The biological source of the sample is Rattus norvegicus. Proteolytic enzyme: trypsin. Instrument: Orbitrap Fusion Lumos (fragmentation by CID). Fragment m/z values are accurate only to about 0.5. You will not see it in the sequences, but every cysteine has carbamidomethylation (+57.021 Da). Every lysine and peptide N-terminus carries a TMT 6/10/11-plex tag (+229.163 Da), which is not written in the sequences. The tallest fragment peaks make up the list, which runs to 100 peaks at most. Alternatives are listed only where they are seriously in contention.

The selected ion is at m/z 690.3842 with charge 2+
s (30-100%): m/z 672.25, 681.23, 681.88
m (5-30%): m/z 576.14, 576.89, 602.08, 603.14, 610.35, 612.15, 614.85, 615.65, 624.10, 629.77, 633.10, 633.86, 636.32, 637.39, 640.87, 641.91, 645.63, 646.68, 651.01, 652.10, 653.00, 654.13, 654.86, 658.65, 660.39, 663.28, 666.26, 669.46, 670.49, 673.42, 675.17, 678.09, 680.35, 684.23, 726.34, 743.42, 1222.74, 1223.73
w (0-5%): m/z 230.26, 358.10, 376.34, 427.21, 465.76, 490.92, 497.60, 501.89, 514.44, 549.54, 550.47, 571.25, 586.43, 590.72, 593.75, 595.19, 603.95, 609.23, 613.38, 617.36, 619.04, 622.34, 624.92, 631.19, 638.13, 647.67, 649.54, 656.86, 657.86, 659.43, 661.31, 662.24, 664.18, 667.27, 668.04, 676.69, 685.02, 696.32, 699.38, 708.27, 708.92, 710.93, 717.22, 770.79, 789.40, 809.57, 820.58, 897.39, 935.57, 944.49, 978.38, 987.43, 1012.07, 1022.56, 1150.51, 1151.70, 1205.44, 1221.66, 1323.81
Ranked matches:
1. QGRGDSSSK - fairly confident, 90%
Modifications: only the fixed ones
Mass error: -2.3 ppm
Intensity explained: 16%
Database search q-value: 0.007
Measured neutral mass: 1378.754 Da
Stretches of unproven order: G2-R3, G4-D5
What each peak is: 681.23 [p-H2O++] | 637.39 [y4] | 743.42 [b5] | 610.35 [b4-H2O] | 726.34 [b5-NH3] | 571.25 [b3] | 809.57 [y6] | 1022.56 [y8] | 987.43 [b8-NH3] | 376.34 [y1] | 550.47 [y3]